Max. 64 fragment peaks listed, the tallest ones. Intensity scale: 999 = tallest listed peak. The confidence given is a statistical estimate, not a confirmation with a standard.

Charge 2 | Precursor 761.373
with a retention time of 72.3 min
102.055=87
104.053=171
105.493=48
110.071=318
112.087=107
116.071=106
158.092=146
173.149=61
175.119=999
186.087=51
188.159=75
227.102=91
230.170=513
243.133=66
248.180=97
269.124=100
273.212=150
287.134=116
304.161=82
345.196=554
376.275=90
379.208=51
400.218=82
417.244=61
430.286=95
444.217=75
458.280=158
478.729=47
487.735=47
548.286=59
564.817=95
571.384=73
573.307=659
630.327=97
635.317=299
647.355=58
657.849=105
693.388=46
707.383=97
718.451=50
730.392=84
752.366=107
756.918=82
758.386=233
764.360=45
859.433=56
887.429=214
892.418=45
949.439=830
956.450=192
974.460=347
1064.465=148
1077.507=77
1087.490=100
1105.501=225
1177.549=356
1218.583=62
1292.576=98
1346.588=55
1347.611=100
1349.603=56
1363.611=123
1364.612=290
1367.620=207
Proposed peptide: (tmt)-DLDGQESMIER, 0.99
Elemental formula: C59[13C]4H105N16[15N]O24S | Theoretical neutral mass: 1520.7344 Da | Share of listed intensity explained: 72% | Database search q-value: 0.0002 | Protein's organism: Mus musculus | Stretches of unproven order: none
Peak assignments:
175.119 y1
304.161 y2
417.244 y3
548.286 y4
635.317 y5
764.360 y6
892.418 y7
949.439 y8
1064.465 y9
1177.549 y10
345.196 b1
458.280 b2
573.307 b3
630.327 b4
758.386 b5
887.429 b6
974.460 b7
1105.501 b8
1218.583 b9
158.092 y1-NH3
287.134 y2-NH3
400.218 y3-NH3
956.450 b7-H2O
1087.490 b8-H2O
430.286 a2
730.392 a5
859.433 a6
1077.507 a8
752.366 prec-H2O++
186.087 internal-GQ
243.133 internal-IE
102.055 immonium E
104.053 immonium M
112.087 immonium R-NH3
230.170 whole tag

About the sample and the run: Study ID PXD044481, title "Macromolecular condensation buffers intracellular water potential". Organism: Mus musculus. Recorded for this sample: material: primary lung fibroblasts; tmt channels: control, hypoosmotic, hyperosmotic, low temperature, high temperature (duplicates) mixed in one run. Peptides were generated by digestion with trypsin. Run on Q Exactive, fragmented with HCD.